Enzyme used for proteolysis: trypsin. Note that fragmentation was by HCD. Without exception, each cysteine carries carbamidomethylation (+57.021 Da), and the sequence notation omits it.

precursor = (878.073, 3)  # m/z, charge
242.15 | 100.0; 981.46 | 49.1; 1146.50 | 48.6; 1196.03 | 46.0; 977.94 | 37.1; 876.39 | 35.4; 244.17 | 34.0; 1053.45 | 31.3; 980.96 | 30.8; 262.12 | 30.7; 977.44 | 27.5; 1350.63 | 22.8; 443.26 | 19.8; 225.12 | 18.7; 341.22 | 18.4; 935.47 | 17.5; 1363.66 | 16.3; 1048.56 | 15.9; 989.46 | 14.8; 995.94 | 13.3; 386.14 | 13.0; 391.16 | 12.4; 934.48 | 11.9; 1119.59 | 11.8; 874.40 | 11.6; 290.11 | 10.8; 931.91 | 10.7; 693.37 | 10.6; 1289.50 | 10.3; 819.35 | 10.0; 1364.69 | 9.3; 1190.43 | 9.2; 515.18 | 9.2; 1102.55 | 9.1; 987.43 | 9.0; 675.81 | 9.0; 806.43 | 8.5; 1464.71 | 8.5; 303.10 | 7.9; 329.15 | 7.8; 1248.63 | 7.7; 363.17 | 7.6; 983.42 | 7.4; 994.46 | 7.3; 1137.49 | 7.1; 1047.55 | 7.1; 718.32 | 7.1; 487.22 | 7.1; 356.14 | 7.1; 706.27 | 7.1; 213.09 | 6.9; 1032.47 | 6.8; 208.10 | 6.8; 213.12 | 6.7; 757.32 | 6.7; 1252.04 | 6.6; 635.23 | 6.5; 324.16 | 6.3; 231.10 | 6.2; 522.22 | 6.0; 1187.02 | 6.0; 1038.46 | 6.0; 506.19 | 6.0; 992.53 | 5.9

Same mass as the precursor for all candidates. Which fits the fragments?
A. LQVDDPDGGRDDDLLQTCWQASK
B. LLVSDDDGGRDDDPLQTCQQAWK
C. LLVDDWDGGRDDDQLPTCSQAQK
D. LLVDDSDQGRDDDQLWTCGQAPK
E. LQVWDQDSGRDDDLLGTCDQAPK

Candidate E. Matched b and y ions stand at 4 for A, 0 for B, 0 for C, 2 for D and 15 for E.

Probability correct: 99%
Ion assignments: 244.17 is y2+, 443.26 is y4+, 718.32 is y6+, 819.35 is y7+, 876.39 is y8+, 989.46 is y9+, 1102.55 is y10+, 874.40 is y16++, 931.91 is y17++, 995.94 is y18++, 1053.45 is y19++, 1146.50 is y20++, 1196.03 is y21++, 242.15 is b2+, 341.22 is b3+, 987.43 is y18-NH3++, 1137.49 is y20-H2O++, 1187.02 is y21-H2O++, 225.12 is b2-NH3+